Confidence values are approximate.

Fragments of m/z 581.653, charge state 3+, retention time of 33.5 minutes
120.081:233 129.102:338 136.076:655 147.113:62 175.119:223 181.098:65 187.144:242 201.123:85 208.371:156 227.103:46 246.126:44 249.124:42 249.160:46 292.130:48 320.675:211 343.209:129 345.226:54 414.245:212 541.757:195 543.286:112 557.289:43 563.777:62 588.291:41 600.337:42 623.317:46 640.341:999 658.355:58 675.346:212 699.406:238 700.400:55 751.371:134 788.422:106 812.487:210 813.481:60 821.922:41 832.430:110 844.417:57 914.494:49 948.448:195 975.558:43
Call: VGDKVTVLYQPEAPAR (prob. 99%)
PTMs: none
Share of listed intensity explained: 63%
Bond coverage: 9 of 15
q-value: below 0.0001
Ions assigned: 640.341 (y6) | 136.076 (Imm-Y) | 129.102 (a2) | 699.406 (b7) | 175.119 (y1) | 414.245 (y4) | 320.675 (y6++) | 812.487 (b8) | 751.371 (y7-NH3) | 343.209 (y3) | 543.286 (y5) | 201.123 (internal VT) | 292.130 (internal YQ) | 227.103 (internal PE) | 623.317 (y6-NH3) | 975.558 (b9) | 600.337 (b6)

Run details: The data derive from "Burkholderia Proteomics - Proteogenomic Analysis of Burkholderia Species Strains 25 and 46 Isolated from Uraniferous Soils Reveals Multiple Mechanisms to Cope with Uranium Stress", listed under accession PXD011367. Species of origin: Burkholderia sp. H5.7(2011). Recorded for this sample: strain: SRS-46; genome: SAMN08567954; material: cells; treatment: uranyl nitrate; dose: 1000 µM uranium; time: 1 day; medium: 4 M medium with 0.04% yeast extract. Proteins were cut into peptides with trypsin. Tandem mass spectra were obtained on Q Exactive.